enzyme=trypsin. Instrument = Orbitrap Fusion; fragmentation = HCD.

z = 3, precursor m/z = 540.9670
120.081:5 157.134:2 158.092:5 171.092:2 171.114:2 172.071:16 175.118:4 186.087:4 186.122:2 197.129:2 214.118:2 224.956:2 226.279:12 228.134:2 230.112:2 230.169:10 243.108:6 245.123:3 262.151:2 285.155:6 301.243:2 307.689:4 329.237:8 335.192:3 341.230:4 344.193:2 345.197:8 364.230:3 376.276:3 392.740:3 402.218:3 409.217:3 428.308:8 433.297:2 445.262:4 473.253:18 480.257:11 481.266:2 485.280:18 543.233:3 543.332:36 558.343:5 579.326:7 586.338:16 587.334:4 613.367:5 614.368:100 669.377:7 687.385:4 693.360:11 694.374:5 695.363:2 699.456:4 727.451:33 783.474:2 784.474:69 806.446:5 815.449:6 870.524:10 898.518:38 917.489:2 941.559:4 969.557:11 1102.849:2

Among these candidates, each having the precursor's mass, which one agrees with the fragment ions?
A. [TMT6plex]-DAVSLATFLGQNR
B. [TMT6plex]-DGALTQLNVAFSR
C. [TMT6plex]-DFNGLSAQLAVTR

Result: B, [TMT6plex]-DGALTQLNVAFSR.

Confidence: firm
Assigned peaks: immonium F = 120.081; y1-NH3+ = 158.092; y1+ = 175.118; tag ion = 230.169; y2-NH3+ = 245.123; y2+ = 262.151; NVA internal = 285.155; b1+ = 345.197; b2+ = 402.218; y3+ = 409.217; a3+ = 445.262; b3+ = 473.253; y4+ = 480.257; a4+ = 558.343; y5+ = 579.326; b4+ = 586.338; b5-H2O+ = 669.377; b5+ = 687.385; y6+ = 693.360; y7+ = 806.446; b6+ = 815.449; y8-NH3+ = 917.489